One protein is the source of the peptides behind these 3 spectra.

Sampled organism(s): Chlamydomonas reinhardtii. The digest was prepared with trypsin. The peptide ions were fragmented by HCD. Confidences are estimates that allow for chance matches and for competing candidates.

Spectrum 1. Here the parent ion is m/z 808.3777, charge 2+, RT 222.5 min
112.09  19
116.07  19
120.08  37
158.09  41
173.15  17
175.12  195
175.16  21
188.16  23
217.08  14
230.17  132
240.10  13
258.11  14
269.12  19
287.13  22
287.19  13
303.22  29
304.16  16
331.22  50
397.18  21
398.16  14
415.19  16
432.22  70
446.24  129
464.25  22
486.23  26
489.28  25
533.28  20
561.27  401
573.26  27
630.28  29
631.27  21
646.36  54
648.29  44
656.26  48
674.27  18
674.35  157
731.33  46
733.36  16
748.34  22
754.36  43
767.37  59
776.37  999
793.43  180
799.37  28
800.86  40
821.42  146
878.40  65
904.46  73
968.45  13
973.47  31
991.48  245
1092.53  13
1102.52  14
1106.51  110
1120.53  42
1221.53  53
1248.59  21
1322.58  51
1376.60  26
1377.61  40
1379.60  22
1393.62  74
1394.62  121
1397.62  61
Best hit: [TMT6plex]-TDDIFM[Oxidation]SEQER
ID confidence: 90%
Next best: [TMT6plex]-TDDIFM[Oxidation]ESQER - 10%
These differ by one swap of neighbours.
Fragment matches for the first candidate:
112.09  19 [immonium R-NH3]
116.07  19 [unassigned]
120.08  37 [immonium F]
158.09  41 [y1-NH3]
173.15  17 [unassigned]
175.12  195 [y1]
175.16  21 [unassigned]
188.16  23 [unassigned]
217.08  14 [unassigned]
230.17  132 [tag ion]
240.10  13 [unassigned]
258.11  14 [unassigned]
269.12  19 [unassigned]
287.13  22 [y2-NH3]
287.19  13 [unassigned]
303.22  29 [a1]
304.16  16 [y2]
331.22  50 [b1]
397.18  21 [unassigned]
398.16  14 [y6^2+]
415.19  16 [y3-NH3]
432.22  70 [y3]
446.24  129 [b2]
464.25  22 [unassigned]
486.23  26 [unassigned]
489.28  25 [unassigned]
533.28  20 [a3]
561.27  401 [b3]
573.26  27 [unassigned]
630.28  29 [y5-H2O]
631.27  21 [y5-NH3]
646.36  54 [a4]
648.29  44 [y5]
656.26  48 [unassigned]
674.27  18 [unassigned]
674.35  157 [b4]
731.33  46 [y6-CH4SO]
733.36  16 [unassigned]
748.34  22 [unassigned]
754.36  43 [unassigned]
767.37  59 [unassigned]
776.37  999 [precursor-CH4SO^2+]
793.43  180 [a5]
799.37  28 [precursor-H2O^2+]
800.86  40 [unassigned]
821.42  146 [b5]
878.40  65 [y7-CH4SO]
904.46  73 [b6-CH4SO]
968.45  13 [b6]
973.47  31 [unassigned]
991.48  245 [y8-CH4SO]
1092.53  13 [unassigned]
1102.52  14 [unassigned]
1106.51  110 [y9-CH4SO]
1120.53  42 [b8-CH4SO]
1221.53  53 [y10-CH4SO]
1248.59  21 [b9-CH4SO]
1322.58  51 [unassigned]
1376.60  26 [unassigned]
1377.61  40 [unassigned]
1379.60  22 [unassigned]
1393.62  74 [unassigned]
1394.62  121 [unassigned]
1397.62  61 [unassigned]

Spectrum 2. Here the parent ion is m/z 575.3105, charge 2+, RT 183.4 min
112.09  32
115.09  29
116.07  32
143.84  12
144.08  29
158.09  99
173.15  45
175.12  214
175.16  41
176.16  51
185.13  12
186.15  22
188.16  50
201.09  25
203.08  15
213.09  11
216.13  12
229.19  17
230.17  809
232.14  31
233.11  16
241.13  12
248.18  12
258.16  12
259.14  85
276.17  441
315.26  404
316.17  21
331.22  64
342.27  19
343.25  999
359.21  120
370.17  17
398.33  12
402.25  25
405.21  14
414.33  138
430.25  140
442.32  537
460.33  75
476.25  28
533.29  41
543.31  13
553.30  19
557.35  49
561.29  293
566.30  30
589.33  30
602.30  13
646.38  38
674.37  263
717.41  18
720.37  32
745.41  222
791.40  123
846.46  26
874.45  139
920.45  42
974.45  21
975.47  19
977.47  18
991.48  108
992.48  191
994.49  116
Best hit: [TMT6plex]-EAMLAETR
ID confidence: 99%
Fragment matches:
112.09  32 [immonium R-NH3]
115.09  29 [unassigned]
116.07  32 [unassigned]
143.84  12 [unassigned]
144.08  29 [unassigned]
158.09  99 [y1-NH3]
173.15  45 [unassigned]
175.12  214 [y1]
175.16  41 [unassigned]
176.16  51 [unassigned]
185.13  12 [unassigned]
186.15  22 [unassigned]
188.16  50 [unassigned]
201.09  25 [unassigned]
203.08  15 [unassigned]
213.09  11 [unassigned]
216.13  12 [unassigned]
229.19  17 [unassigned]
230.17  809 [tag ion]
232.14  31 [unassigned]
233.11  16 [unassigned]
241.13  12 [unassigned]
248.18  12 [unassigned]
258.16  12 [y2-H2O]
259.14  85 [y2-NH3]
276.17  441 [y2]
315.26  404 [unassigned]
316.17  21 [AML internal]
331.22  64 [a1]
342.27  19 [unassigned]
343.25  999 [unassigned]
359.21  120 [b1]
370.17  17 [unassigned]
398.33  12 [unassigned]
402.25  25 [a2]
405.21  14 [y3]
414.33  138 [unassigned]
430.25  140 [b2]
442.32  537 [unassigned]
460.33  75 [unassigned]
476.25  28 [y4]
533.29  41 [a3]
543.31  13 [unassigned]
553.30  19 [unassigned]
557.35  49 [unassigned]
561.29  293 [b3]
566.30  30 [precursor-H2O^2+]
589.33  30 [y5]
602.30  13 [unassigned]
646.38  38 [a4]
674.37  263 [b4]
717.41  18 [a5]
720.37  32 [y6]
745.41  222 [b5]
791.40  123 [y7]
846.46  26 [a6]
874.45  139 [b6]
920.45  42 [unassigned]
974.45  21 [unassigned]
975.47  19 [unassigned]
977.47  18 [unassigned]
991.48  108 [unassigned]
992.48  191 [unassigned]
994.49  116 [unassigned]

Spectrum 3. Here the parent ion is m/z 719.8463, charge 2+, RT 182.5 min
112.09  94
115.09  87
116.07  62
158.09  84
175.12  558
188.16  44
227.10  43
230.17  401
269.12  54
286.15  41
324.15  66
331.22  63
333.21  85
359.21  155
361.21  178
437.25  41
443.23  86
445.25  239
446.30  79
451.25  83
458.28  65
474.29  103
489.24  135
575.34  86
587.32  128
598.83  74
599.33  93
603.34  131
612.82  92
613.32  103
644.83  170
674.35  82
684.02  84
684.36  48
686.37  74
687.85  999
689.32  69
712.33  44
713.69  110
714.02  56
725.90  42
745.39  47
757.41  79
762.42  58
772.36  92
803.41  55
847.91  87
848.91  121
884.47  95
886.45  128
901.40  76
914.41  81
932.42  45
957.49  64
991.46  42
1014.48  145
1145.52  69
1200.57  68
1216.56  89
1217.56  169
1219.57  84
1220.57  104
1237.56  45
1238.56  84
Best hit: [TMT6plex]-MIEM[Oxidation]AEAQDR
ID confidence: 99%
Fragment matches:
112.09  94 [immonium R-NH3]
115.09  87 [unassigned]
116.07  62 [unassigned]
158.09  84 [y1-NH3]
175.12  558 [y1]
188.16  44 [unassigned]
227.10  43 [unassigned]
230.17  401 [tag ion]
269.12  54 [unassigned]
286.15  41 [unassigned]
324.15  66 [unassigned]
331.22  63 [unassigned]
333.21  85 [a1]
359.21  155 [unassigned]
361.21  178 [b1]
437.25  41 [unassigned]
443.23  86 [unassigned]
445.25  239 [unassigned]
446.30  79 [a2]
451.25  83 [unassigned]
458.28  65 [unassigned]
474.29  103 [b2]
489.24  135 [y4]
575.34  86 [a3]
587.32  128 [unassigned]
598.83  74 [unassigned]
599.33  93 [unassigned]
603.34  131 [b3]
612.82  92 [unassigned]
613.32  103 [unassigned]
644.83  170 [unassigned]
674.35  82 [unassigned]
684.02  84 [unassigned]
684.36  48 [unassigned]
686.37  74 [b4-CH4SO]
687.85  999 [precursor-CH4SO^2+]
689.32  69 [y6]
712.33  44 [unassigned]
713.69  110 [unassigned]
714.02  56 [unassigned]
725.90  42 [unassigned]
745.39  47 [unassigned]
757.41  79 [b5-CH4SO]
762.42  58 [unassigned]
772.36  92 [y7-CH4SO]
803.41  55 [unassigned]
847.91  87 [unassigned]
848.91  121 [unassigned]
884.47  95 [unassigned]
886.45  128 [b6-CH4SO]
901.40  76 [y8-CH4SO]
914.41  81 [unassigned]
932.42  45 [unassigned]
957.49  64 [b7-CH4SO]
991.46  42 [unassigned]
1014.48  145 [y9-CH4SO]
1145.52  69 [unassigned]
1200.57  68 [b9-CH4SO]
1216.56  89 [unassigned]
1217.56  169 [unassigned]
1219.57  84 [unassigned]
1220.57  104 [unassigned]
1237.56  45 [unassigned]
1238.56  84 [unassigned]

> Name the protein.
Uncharacterized protein (CHLRE_02g145850v5, A8J0X0).

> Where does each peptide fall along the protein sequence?
EAMLAETR (210-217), MIEMAEAQDR (292-301), TDDIFMSEQER (440-450).

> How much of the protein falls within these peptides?
The coverage comes to 29 of 475 residues, or 6%.